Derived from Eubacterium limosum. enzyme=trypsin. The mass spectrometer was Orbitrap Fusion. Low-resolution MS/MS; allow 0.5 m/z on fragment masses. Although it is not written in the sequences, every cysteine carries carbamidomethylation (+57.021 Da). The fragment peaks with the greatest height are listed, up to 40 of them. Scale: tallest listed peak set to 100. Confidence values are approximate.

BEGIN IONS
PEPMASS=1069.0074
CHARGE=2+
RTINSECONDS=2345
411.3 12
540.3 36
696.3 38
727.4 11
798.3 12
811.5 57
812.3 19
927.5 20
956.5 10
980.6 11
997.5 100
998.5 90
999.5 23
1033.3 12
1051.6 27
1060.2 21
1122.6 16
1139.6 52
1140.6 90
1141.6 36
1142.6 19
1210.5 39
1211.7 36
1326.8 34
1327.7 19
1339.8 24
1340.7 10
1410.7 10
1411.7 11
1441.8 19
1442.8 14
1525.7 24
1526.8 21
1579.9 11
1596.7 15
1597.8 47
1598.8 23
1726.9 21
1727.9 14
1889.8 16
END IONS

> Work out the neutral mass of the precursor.
The neutral mass is 2136.000 Da, from (m/z − 1.00728) × 2.

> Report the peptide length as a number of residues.
Residues: 21.

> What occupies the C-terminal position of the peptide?
Lysine [K].

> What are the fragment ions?
y3 +YTK at 411.3, y4 +E at 540.3, y6 +GV at 696.3, y7 +D at 811.5, y8 +W at 997.5, y10 +AA at 1139.6, y11 +A at 1210.5, y12 +E at 1339.8, y13 +A at 1410.7, y14 +D at 1525.7, y15 +A at 1596.7, b8 at 727.4, b10 +AE at 927.5, b13 +AAA at 1140.6, b14 +W at 1326.8, b15 +D at 1441.8, b17 +GV at 1597.8, b18 +E at 1726.9, b19 +Y at 1889.8, b17-H2O at 1579.9, b11-H2O or y8-NH3 at 980.6, b12-H2O or y9-NH3 at 1051.6, b13-H2O or y10-NH3 at 1122.6, prec-H2O^2 at 1060.2, y7 M+1 at 812.3, b13 M+1 at 1141.6, b14 M+1 at 1327.7, y12 M+1 at 1340.7, y13 M+1 at 1411.7, b15 M+1 at 1442.8, y14 M+1 at 1526.8, b17 M+1 at 1598.8, b18 M+1 at 1727.9

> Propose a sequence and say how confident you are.
GIADALADAEAAAWDGVEYTK [99%]

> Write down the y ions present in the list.
y3, y4, y6, y7, y8, y10, y11, y12, y13, y14 and y15.